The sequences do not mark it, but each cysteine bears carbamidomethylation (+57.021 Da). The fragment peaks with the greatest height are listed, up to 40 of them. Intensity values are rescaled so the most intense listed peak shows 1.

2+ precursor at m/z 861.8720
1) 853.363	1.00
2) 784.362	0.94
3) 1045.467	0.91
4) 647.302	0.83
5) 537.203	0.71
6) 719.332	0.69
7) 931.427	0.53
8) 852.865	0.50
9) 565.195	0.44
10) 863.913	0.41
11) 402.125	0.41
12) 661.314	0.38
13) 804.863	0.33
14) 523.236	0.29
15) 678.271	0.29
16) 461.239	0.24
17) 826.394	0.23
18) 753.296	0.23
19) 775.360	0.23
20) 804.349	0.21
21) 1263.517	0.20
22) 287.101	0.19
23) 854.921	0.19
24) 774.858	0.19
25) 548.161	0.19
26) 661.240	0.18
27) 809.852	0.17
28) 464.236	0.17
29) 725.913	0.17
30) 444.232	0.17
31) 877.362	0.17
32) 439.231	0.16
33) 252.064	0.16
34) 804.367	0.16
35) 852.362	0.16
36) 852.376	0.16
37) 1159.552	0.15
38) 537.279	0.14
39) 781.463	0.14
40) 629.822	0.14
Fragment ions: 461.239 y4, 647.302 y6, 784.362 y7, 931.427 y8, 1045.467 y9, 523.236 y9++, 661.314 y11++, 804.349 y14++, 287.101 b3, 402.125 b4, 565.195 b5, 678.271 b6, 753.296 b13++, 548.161 b5-NH3, 661.240 b6-NH3, 852.865 prec-H2O++, 853.363 prec-NH3++
First choice: DGNDYINFHADNEAK, 99%
Modifications: none; Formula: C73H103N21O28; Precursor mass error: +0.8 ppm; Cleavages seen: 10 of 14; Order taken from the database: G2-N3, A10-D11, N12-E13, A14-K15

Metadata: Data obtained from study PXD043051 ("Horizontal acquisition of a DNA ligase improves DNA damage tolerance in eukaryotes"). The sample material stems from Adineta vaga. Recorded for this sample: material: whole animal soluble protein extract. Digest: trypsin. Spectra were acquired on timsTOF Pro.